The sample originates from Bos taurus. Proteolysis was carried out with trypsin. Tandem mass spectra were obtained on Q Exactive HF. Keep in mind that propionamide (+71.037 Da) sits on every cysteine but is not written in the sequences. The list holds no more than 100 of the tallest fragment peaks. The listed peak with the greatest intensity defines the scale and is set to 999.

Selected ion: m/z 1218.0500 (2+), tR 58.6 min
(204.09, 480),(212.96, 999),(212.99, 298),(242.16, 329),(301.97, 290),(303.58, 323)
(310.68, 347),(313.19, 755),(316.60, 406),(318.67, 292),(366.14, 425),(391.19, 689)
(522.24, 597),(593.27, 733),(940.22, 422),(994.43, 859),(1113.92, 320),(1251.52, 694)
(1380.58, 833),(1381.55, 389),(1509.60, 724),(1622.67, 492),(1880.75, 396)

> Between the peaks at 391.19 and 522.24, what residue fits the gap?
The gap equals 131.05 and corresponds to methionine (M), which has a residue mass of 131.04.

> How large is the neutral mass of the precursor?
From (m/z − 1.00728) × 2 we get 2434.085 Da.

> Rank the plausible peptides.
IAQLEEELEEEQGNTEAMSER (high, 99%)

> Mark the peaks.
391.19 y3 +SER, 522.24 y4 +M, 593.27 y5 +A, 994.43 y9, 1251.52 y11 +EQ, 1380.58 y12 +E, 1509.60 y13 +E, 1622.67 y14 +L, 1880.75 y16 +EE, 313.19 b3 +IAQ

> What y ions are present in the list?
y3, y4, y5, y9, y11, y12, y13, y14 and y16.